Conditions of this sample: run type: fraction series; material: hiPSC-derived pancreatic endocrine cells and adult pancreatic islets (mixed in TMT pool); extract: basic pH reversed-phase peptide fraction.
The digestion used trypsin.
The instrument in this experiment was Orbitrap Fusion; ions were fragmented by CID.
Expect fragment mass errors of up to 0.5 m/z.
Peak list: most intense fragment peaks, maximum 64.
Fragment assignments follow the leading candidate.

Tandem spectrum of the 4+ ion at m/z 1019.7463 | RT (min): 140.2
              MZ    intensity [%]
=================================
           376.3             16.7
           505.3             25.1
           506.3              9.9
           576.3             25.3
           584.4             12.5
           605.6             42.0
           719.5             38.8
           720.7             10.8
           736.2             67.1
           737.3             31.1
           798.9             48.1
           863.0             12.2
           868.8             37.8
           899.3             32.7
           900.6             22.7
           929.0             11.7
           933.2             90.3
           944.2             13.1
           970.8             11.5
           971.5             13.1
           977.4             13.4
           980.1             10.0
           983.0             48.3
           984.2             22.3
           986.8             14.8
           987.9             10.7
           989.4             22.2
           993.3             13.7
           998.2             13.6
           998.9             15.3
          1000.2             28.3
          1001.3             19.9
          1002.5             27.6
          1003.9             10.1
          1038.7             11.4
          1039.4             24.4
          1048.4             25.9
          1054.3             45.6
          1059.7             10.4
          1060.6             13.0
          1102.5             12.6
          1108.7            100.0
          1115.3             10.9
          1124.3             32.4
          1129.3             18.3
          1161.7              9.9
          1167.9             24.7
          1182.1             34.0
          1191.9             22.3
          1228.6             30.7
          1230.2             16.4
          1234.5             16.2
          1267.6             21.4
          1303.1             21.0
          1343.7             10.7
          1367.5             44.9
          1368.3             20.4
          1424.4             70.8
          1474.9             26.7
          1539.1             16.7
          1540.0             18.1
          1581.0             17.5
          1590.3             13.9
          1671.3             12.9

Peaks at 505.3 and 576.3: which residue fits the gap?
The gap is 71.0, which matches alanine (A), residue mass 71.0.

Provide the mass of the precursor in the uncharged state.
By the relation M = (m/z − 1.00728) × 4, M is 4074.956 Da.

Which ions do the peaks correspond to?
376.3 -> y1 | 505.3 -> y2 | 576.3 -> y3 | 736.2 -> y4 | 899.3 -> y5 | 1129.3 -> y7 | 1343.7 -> y9 | 584.4 -> b4 | 605.6 -> b9^2 | 719.5 -> b11^2 | 933.2 -> b16^2 | 1039.4 -> b18^2 | 1124.3 -> b20^2 | 1182.1 -> b21^2 | 1367.5 -> b25^2 | 1539.1 -> b28^2 | 506.3 -> y2 iso1 | 737.3 -> y4 iso1

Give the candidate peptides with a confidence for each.
[+229.1629]-AALVPNEERPMGTGPDPDGLDGNAELTETYC[+57.0215]AEK[+229.1629] 0.99

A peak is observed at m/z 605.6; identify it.
m/z 605.6: b9^2, the first 9 residues (AALVPNEER), charge 2+.

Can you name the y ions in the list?
y1, y2, y3, y4, y5, y7 and y9.

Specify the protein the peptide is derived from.
Fibroblast growth factor-binding protein 3 (FGFBP3, Q8TAT2), residues 211 to 244.